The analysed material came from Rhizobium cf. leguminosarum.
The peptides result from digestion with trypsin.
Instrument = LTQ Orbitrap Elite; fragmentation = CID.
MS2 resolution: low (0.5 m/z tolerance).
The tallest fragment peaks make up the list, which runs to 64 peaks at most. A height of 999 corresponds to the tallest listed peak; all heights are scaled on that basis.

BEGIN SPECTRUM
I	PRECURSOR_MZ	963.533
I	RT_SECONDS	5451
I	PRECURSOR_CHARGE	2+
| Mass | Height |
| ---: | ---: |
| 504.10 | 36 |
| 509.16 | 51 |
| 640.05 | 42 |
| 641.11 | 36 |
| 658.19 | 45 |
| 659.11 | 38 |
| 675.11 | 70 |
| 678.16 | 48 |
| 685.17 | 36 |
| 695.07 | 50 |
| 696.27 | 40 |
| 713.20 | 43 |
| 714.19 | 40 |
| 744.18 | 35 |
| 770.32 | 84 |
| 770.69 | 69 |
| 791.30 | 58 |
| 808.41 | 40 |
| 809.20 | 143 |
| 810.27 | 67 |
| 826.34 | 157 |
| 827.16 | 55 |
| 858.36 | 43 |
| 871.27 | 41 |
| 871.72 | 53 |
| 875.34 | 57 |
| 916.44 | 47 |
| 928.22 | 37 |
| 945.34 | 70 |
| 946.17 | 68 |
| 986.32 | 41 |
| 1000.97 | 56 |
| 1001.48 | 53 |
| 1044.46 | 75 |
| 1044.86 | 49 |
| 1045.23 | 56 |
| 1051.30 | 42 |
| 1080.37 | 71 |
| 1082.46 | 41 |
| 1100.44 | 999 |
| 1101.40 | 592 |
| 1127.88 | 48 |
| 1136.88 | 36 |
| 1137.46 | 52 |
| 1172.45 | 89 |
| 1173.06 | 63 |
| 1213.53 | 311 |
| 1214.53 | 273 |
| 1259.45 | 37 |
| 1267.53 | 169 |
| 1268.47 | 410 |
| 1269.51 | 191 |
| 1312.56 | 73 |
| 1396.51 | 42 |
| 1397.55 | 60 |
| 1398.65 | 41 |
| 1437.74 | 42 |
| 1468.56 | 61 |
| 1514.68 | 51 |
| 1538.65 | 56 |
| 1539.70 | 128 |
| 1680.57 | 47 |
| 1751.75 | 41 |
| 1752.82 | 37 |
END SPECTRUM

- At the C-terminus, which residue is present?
  Arginine [R].

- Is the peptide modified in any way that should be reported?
  Nope.

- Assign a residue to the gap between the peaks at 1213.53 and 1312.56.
  The residue mass of valine (V) is 99.07, which matches the gap of 99.03.

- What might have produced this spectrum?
  NLLADSVLPGASISVNVTR
Confidence: confident
Could also be: -

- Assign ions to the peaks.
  {"y11": 1100.44, "y11 isotope": 1101.40, "y12": 1213.53, "y12 isotope": 1214.53, "b8": 826.34, "b8-NH3": 809.20, "y7-H2O": 770.32, "y13": 1312.56, "y6": 675.11, "b8-NH3 isotope": 810.27, "y8": 875.34, "b8 isotope": 827.16, "y15": 1514.68, "b5-H2O": 509.16, "y6-NH3": 658.19, "y8-NH3": 858.36, "b7": 713.20, "b11": 1051.30, "b15": 1437.74, "y10-NH3": 986.32, "b18": 1751.75, "y11-H2O": 1082.46, "b8-H2O": 808.41, "b18 isotope": 1752.82, "a7": 685.17}

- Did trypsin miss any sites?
  Missed cleavages: none.

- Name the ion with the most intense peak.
  For m/z 1100.44, the assignment is y11: the last 11 residues (PGASISVNVTR), charge 1+.